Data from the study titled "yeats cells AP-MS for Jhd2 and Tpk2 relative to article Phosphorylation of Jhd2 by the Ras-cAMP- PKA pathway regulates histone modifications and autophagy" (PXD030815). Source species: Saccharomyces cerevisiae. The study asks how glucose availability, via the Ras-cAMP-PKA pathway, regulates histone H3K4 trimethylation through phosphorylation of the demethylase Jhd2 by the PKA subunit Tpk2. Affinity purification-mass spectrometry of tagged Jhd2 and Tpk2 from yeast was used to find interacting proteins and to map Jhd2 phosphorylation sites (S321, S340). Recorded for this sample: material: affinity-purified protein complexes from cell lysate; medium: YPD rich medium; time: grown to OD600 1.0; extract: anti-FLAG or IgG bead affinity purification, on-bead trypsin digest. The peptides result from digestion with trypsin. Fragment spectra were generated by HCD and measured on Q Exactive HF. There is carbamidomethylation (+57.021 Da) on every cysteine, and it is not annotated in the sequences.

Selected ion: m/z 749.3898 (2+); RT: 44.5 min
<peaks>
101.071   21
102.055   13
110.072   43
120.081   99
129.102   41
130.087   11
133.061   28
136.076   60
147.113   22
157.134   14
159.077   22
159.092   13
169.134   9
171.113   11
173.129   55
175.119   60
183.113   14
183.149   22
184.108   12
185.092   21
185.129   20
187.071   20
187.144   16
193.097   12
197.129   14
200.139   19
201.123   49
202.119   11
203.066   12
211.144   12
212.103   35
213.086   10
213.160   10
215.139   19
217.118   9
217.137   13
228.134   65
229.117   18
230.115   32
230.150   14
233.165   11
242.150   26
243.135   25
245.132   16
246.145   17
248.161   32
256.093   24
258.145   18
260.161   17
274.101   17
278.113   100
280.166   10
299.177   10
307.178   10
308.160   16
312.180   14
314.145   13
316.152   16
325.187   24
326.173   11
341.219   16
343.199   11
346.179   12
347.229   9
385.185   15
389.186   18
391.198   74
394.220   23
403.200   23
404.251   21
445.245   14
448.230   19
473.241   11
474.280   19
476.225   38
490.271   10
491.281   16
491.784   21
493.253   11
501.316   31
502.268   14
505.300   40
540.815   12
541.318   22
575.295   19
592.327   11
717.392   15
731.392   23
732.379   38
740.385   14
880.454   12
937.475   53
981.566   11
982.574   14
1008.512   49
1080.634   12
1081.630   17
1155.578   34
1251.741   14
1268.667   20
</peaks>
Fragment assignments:
  175.12 y1 +R
  501.32 y4 +NVI
  717.39 y6 +TD
  880.45 y7 +Y
  937.48 y8 +G
  1008.51 y9 +A
  1155.58 y10 +F
  1268.67 y11 +L
  230.12 b2 +QT
  343.20 b3 +L
  490.27 b4 +F
  212.10 b2-H2O
  213.09 b2-NH3
  325.19 b3-H2O
  326.17 b3-NH3
  473.24 b4-NH3
  101.07 a1
  202.12 a2
  740.39 parent-H2O++
  120.08 imm(F)
  136.08 imm(Y)
Proposed sequence: QTLFAGYTDNVIR (0.99)
Modified residues: none
Elemental formula: C67H104N18O21
Theoretical neutral mass: 1496.7623 Da
Intensity explained: 27%
Protein match: Small ribosomal subunit protein RACK1 (ASC1, P38011)
Residues: 299-311
Precursor neutral mass: 1496.765 Da
Termini: one end was not made by the enzyme